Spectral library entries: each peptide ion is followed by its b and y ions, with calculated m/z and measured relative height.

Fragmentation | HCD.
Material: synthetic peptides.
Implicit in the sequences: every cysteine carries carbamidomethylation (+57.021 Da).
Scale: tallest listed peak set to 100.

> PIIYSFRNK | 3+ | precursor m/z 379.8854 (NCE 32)
147.113 12 y1
211.144 34 b2
261.156 7 y2
324.228 10 b3
326.182 7 y5++
407.714 17 y6++
417.257 6 y3
564.325 16 y4
651.357 72 y5
814.421 100 y6
927.505 10 y7

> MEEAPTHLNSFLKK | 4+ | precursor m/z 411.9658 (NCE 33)
147.113 90 y1
261.090 43 b2
275.208 67 y2
311.700 3 y5++
368.721 3 y6++
388.292 49 y3
390.133 11 b3
395.564 43 y10+++
419.243 4 y11+++
425.263 11 y7++
461.170 6 b4
493.793 99 y8++
535.360 11 y4
544.317 52 y9++
592.843 100 y10++
622.392 27 y5
628.362 34 y11++
736.435 49 y6
849.519 52 y7
986.578 21 y8
1087.626 15 y9
1184.679 4 y10

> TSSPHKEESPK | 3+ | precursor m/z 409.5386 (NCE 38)
147.113 52 y1
189.087 10 b2
244.166 100 y2
331.198 29 y3
427.722 64 y7++
460.240 10 y4
476.248 35 y8++
589.283 42 y5
717.378 56 y6
854.437 29 y7

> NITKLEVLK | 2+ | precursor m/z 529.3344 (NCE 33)
147.113 27 y1
228.134 25 b2
229.142 2 b4++
260.197 12 y2
329.182 6 b3
350.205 1 b6++
359.265 7 y3
365.247 2 y6++
415.771 16 y7++
457.277 1 b4
472.313 11 y8++
488.308 7 y4
570.361 3 b5
601.392 21 y5
699.404 8 b6
729.487 18 y6
798.472 10 b7
830.535 100 y7
911.556 5 b8
943.619 1 y8

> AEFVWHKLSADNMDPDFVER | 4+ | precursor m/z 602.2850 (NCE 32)
175.119 16 y1
201.087 32 b2
202.119 1 y3++
275.653 2 y4++
300.157 1 b7+++
304.162 12 y2
348.155 27 b3
381.693 58 y6++
403.230 21 y3
439.206 2 y7++
447.224 8 b4
549.790 1 b9++
550.298 58 y4
585.309 3 b10++
633.303 4 b5
642.822 11 b11++
665.325 40 y5
699.844 24 b12++
762.378 100 y6
765.364 4 b13++
770.362 3 b6
822.877 14 b14++
877.405 8 y7
898.457 3 b7
928.917 1 b16++
1011.541 2 b8

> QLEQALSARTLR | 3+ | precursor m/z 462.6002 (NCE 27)
175.119 5 y1
242.150 4 b2
308.698 5 y5++
352.214 30 y6++
371.193 4 b3
389.251 1 y3
408.756 27 y7++
444.275 67 y8++
508.304 66 y9++
572.825 100 y10++
606.341 1 b11++
629.367 18 y11++

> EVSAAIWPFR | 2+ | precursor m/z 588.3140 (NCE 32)
175.119 10 y1
229.118 17 b2
316.150 4 b3
322.187 3 y2
359.705 1 y5++
387.187 3 b4
419.240 59 y3
458.225 8 b5
605.319 95 y4
718.404 59 y5
757.388 1 b7
789.441 53 y6
860.478 24 y7
947.510 100 y8
1046.578 1 y9

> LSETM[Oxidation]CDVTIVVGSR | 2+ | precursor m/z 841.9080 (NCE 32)
175.119 46 y1
201.123 17 b2
319.172 87 y3
418.241 66 y4
517.309 63 y5
630.393 17 y6
677.329 16 y12++
731.441 80 y7
830.509 20 y8
945.536 53 y9
1105.567 100 y10
1252.602 21 y11

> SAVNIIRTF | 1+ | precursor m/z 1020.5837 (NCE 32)
258.145 13 b3
372.188 100 b4
423.235 14 y3
485.272 92 b5
536.319 14 y4
598.356 15 b6
649.403 17 y5
754.457 73 b7
855.505 33 b8

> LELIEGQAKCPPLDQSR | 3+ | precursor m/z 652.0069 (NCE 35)
175.119 39 y1
243.134 100 b2
356.218 30 b3
390.210 19 y3
406.717 14 y7++
505.237 9 y4
586.298 8 y10++
618.321 7 y5
620.324 14 b11++
650.327 7 y11++
678.838 16 y12++
715.373 40 y6
743.359 29 y13++
799.901 17 y14++
812.426 99 y7
856.443 27 y15++
972.457 33 y8
1100.552 14 y9
1171.589 11 y10